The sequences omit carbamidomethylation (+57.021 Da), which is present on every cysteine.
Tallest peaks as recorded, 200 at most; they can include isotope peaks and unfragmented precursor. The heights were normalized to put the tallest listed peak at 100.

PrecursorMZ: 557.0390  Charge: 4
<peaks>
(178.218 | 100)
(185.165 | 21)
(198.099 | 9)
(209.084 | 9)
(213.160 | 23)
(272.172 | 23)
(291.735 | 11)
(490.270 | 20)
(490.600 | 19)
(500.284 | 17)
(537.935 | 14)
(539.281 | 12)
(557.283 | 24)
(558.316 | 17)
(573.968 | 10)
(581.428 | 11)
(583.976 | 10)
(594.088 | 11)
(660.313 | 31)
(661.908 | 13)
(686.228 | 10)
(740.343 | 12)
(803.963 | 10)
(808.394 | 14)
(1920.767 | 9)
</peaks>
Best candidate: VLEPVRPK(gg)EASSSACDLPR
Est. probability: 0.60
Close rivals: something else (confidence 0.40)
Matched peaks: 272.172 -> y2 +PR, 500.284 -> y4 +DL, 660.313 -> y5 +C, 213.160 -> b2 +VL, 185.165 -> a2

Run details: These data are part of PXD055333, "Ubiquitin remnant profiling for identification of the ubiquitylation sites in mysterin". Taxonomy: Homo sapiens. The sample: strain: HEK293T; material: cells; genotype: mysterin RING finger mutant (H4014N) overexpression; extract: K-ε-GG ubiquitin remnant peptide enrichment. enzyme=trypsin. Fragmentation was carried out by HCD, with Orbitrap Fusion Lumos as the instrument.